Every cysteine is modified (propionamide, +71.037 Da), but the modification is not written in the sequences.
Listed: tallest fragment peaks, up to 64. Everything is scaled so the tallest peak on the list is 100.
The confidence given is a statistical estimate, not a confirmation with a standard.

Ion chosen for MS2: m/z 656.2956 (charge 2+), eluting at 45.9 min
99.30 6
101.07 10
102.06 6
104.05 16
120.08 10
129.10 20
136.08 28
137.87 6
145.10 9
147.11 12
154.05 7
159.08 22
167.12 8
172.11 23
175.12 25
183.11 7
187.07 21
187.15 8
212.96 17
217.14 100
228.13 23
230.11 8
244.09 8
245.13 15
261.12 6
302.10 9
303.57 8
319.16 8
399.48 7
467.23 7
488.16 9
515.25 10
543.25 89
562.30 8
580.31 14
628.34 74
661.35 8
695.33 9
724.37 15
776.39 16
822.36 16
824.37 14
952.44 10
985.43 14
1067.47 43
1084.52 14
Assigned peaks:
y1+ +R 175.12
y3+ +YE 467.23
y4+ +L 580.31
y5+ +D 695.33
y6+ +E 824.37
y7+ +Q 952.44
y8+ +D 1067.47
b2+ +MI 245.13
y4-H2O+ 562.30
a2+ 217.14
int(DQED) 488.16
Imm-Q 101.07
Imm-E 102.06
Imm-M 104.05
Imm-Y 136.08
Interpretation: MIDQEDLYER
Reliability: 0.99
Alternatives: none in contention
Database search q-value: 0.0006
Protein: Prenylcysteine oxidase 1 (PCYOX1, F1N2K1)
Protein positions: 494-503

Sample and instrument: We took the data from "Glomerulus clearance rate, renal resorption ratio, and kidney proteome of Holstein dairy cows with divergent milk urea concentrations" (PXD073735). The sample analysed here came from Bos taurus. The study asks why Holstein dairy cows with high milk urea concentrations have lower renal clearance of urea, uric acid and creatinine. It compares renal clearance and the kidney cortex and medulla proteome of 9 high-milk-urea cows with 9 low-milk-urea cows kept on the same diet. Recorded for this sample: strain: German Holstein; material: kidney cortex and medulla; medium: total mixed ration, 15% crude protein. Proteolysis was carried out with trypsin. Note that the instrument was Q Exactive HF.